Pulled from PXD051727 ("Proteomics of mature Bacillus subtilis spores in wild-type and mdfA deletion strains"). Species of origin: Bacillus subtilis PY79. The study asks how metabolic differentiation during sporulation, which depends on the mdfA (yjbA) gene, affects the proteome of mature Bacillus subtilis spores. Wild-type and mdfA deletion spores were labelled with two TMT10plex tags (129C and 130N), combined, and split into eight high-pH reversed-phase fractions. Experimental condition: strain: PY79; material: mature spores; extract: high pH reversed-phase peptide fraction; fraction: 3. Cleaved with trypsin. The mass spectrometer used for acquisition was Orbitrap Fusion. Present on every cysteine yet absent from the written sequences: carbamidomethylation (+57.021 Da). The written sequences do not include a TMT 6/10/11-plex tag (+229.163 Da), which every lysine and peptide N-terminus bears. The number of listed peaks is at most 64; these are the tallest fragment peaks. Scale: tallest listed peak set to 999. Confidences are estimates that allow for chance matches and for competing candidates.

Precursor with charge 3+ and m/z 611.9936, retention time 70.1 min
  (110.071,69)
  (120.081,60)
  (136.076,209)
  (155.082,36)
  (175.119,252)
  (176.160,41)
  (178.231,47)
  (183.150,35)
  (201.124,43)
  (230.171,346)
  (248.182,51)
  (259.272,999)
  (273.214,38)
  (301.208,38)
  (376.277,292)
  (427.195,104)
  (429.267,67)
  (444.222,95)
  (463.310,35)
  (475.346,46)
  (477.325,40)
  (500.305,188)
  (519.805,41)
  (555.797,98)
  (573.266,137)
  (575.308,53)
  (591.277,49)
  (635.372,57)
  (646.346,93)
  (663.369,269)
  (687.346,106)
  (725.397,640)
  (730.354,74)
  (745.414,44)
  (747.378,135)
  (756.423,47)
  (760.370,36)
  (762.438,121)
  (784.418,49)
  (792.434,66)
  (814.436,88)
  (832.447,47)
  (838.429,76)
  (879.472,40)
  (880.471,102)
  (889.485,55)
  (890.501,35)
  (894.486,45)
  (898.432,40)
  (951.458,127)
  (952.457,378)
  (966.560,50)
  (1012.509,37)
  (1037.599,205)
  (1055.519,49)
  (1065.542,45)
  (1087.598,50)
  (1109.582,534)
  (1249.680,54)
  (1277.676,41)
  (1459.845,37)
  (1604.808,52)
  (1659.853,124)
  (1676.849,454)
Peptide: AGAAYVPLDPALPGDR, carrying a sodium ion in place of a proton (+21.982 Da) at an undetermined site (prob. 90%)
Observed mass: 1832.959 Da
Marked peaks:
- 175.119: y1+
- 444.222: y4+
- 725.397: y7+
- 301.208: b1+
- 429.267: b3+
- 500.305: b4+
- 663.369: b5+
- 762.438: b6+
- 1109.582: b9+
- 1277.676: b11+
- 1659.853: b15+
- 427.195: y4-NH3+
- 1055.519: y10-NH3+
- 273.214: a1+
- 635.372: a5+
- 1249.680: a11+
- 136.076: imm Y
- 230.171: tag ion